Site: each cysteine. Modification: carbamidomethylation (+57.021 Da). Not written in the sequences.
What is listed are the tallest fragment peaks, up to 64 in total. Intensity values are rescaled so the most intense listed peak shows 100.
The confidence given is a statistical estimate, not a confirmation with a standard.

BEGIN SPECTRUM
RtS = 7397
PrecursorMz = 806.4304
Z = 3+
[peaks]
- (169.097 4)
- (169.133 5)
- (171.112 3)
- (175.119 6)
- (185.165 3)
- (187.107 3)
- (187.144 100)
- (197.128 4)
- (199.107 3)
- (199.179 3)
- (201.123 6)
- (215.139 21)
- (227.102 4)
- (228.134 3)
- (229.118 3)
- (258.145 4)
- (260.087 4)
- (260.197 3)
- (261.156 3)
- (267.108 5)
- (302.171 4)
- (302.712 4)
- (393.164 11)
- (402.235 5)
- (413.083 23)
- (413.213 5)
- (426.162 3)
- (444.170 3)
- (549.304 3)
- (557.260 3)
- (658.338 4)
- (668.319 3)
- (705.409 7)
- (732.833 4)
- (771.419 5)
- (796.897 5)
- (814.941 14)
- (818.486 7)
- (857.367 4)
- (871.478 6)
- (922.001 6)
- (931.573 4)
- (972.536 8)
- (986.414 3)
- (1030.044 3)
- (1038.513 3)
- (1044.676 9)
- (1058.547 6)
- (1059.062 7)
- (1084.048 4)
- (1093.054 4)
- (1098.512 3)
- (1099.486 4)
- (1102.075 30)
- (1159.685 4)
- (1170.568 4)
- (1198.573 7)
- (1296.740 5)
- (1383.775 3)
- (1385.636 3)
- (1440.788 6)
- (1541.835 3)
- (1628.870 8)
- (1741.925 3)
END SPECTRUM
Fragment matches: 171.112 is PT-CO internal, 187.107 is y2-NH3, 187.144 is a2, 197.128 is b2-H2O, 199.107 is PT internal, 201.123 is IS internal, 215.139 is b2, 229.118 is DL internal, 258.145 is ISG internal, 260.087 is SGD internal, 302.171 is b3, 402.235 is y4, 549.304 is y5, 557.260 is b6-H2O, 705.409 is y6, 771.419 is y14(2+), 814.941 is y15(2+), 818.486 is y7, 871.478 is y16(2+), 922.001 is y17(2+), 931.573 is y8, 972.536 is y18(2+), 1030.044 is y19(2+), 1058.547 is y20(2+), 1093.054 is y21-H2O(2+), 1102.075 is y21(2+), 1159.685 is y10, 1296.740 is y11, 1383.775 is y12, 1440.788 is y13, 1541.835 is y14, 1628.870 is y15
First choice: TISGDTTLSTGSHDLLIRFPTGK
Assignment confidence: 99%
Alternative assignments: none found
PTMs: none | Elemental formula: C105H173N29O36 | Bond coverage: 17 of 22 | Protein: UBX domain-containing protein (CELE_H40L08.1, O45628) | Location: 338-360 | Neutral mass: 2416.269 Da | Residues the ladder does not order: T1-I2, D14-L15, P20-K23

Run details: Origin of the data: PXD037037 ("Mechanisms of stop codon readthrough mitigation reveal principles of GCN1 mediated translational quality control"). Species listed for the study: Caenorhabditis elegans and Homo sapiens. The proteins underwent trypsin digestion. The fragmentation method was HCD, and the measurements were made on Q Exactive HF.